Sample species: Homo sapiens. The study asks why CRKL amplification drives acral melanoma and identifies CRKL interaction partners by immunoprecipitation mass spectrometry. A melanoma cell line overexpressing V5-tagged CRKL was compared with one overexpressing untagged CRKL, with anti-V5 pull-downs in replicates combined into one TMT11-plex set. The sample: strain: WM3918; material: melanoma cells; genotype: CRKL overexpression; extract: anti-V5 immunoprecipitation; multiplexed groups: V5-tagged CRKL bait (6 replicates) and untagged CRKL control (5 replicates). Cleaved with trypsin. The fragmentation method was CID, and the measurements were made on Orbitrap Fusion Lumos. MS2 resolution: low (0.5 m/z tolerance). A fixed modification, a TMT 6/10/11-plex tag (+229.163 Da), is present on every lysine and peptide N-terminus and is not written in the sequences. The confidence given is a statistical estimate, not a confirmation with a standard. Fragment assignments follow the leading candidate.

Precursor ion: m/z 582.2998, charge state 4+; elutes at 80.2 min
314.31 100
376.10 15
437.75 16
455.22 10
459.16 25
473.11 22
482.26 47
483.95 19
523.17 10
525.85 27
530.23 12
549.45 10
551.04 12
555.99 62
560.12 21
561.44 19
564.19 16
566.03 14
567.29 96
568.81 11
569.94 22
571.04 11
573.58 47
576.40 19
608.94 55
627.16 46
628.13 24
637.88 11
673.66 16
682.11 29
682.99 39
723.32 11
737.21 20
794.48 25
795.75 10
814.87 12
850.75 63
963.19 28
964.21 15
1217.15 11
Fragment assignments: 314.31 is y4++ | 376.10 is y1 | 455.22 is y2-H2O | 473.11 is y2 | 482.26 is b7++ | 530.23 is y3 | 555.99 is y10++ | 608.94 is b10++ | 627.16 is y4 | 628.13 is y4 iso1 | 682.11 is y13++ | 737.21 is y6-H2O or y15-H2O++ | 814.87 is b15++ | 850.75 is b16++ | 963.19 is b7 | 964.21 is b7 iso1
Best candidate: MEEESGAPGVPSGNGAPGPK - 90%
PTMs: only the fixed ones
Calculated monoisotopic mass: 2325.1677 Da
Precursor mass error: +1.0 ppm
Explained intensity: 52%
Protein: Heterogeneous nuclear ribonucleoprotein M (HNRNPM, P52272)
Species: Homo sapiens
Residues the ladder does not order: M1-A7, P8-V10, P11-G15